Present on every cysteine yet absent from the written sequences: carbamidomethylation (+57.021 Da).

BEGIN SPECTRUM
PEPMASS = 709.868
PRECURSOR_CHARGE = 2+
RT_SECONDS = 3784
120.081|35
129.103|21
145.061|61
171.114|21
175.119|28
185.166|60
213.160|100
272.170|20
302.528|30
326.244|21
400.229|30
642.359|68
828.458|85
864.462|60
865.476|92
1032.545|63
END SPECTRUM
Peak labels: [(175.12, "y1 +R"), (272.17, "y2 +P"), (400.23, "y4 +GA"), (642.36, "y6 +LE"), (828.46, "y8 +SV"), (1032.55, "y10 +GF"), (171.11, "b2 +LG"), (145.06, "GS internal"), (185.17, "VL-CO internal"), (213.16, "VL internal"), (120.08, "imm(F)")]
Best candidate: LGSEGFSVLEGAPR
Chance of being right: 99%
Alternatives: none
Chemical formula: C62H99N17O21
Cleavages seen: 7 of 13
Order taken from the database: L1-G2, S3-E4, G5-F6, S7-V8, L9-E10, G11-A12

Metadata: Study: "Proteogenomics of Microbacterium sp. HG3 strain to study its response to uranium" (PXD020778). Sample organism: Microbacterium sp. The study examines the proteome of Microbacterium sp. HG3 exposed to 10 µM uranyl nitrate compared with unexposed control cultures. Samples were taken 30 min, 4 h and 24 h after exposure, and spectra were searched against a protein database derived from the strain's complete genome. Conditions of this sample: strain: HG3. Digested with trypsin. Measured on Q Exactive HF.